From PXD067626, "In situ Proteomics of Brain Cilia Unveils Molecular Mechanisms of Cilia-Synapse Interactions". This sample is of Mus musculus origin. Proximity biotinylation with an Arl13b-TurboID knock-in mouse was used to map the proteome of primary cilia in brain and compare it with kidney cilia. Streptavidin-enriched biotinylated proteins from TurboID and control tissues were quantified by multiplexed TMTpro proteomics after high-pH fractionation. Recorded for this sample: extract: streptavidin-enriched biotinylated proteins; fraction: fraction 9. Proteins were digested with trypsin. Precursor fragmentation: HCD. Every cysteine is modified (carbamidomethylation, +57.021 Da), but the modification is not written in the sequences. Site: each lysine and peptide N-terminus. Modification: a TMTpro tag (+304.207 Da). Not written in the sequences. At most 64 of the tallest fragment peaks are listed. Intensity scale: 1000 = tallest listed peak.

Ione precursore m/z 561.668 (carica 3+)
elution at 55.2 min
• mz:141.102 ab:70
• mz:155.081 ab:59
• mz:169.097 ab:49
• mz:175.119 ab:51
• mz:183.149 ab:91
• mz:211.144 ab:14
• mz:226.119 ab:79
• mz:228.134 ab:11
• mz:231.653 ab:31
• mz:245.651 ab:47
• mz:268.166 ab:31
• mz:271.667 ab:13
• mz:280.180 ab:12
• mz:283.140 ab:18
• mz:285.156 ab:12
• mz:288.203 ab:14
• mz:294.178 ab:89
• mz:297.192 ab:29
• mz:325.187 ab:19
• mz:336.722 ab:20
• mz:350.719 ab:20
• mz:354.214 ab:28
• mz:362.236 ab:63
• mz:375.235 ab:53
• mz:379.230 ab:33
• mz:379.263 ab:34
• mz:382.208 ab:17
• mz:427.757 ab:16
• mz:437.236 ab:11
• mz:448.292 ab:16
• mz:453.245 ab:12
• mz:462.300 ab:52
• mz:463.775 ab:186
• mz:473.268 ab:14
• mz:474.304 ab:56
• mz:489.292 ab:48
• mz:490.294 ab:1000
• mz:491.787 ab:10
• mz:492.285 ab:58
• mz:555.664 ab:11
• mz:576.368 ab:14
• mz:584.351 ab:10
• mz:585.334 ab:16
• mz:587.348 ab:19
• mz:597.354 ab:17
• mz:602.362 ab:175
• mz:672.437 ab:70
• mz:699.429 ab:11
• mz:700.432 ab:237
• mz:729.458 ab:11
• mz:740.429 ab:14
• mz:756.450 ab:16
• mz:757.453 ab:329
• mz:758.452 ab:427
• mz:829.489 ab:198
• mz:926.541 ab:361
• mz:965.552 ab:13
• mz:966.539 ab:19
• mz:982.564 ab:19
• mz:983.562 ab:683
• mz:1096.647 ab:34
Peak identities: 175.119 [y1], 288.203 [y2], 375.235 [y3], 474.304 [y4], 602.362 [y5], 758.452 [y7], 829.489 [y8], 926.541 [y9], 463.775 [y9^2], 983.562 [y10], 492.285 [y10^2], 1096.647 [y11], 597.354 [y12^2], 362.236 [b1], 490.294 [b2], 587.348 [b3], 700.432 [b4], 757.453 [b5], 982.564 [b8], 584.351 [y5-H2O], 585.334 [y5-NH3], 966.539 [y10-NH3], 473.268 [b2-NH3], 740.429 [b5-NH3], 462.300 [a2], 672.437 [a4], 729.458 [a5], 555.664 [p-H2O^3], 141.102 [int. PA-CO], 155.081 [int. GP], 169.097 [int. PA], 183.149 [int. PL-CO], 211.144 [int. PL], 226.119 [int. QP], 228.134 [int. VQ], 268.166 [int. PLG], 283.140 [int. GPAG], 285.156 [int. GVQ], 325.187 [int. PAGV], 453.245 [int. PAGVQ]
Likeliest peptide: GQPLGPAGVQVSLR (0.99)
PTMs: only the fixed ones
Theoretical neutral mass: 1681.9800 Da
Bond coverage: 13 of 13
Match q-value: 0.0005
Organism: Mus musculus
Measured neutral mass: 1681.982 Da
Order taken from the database: none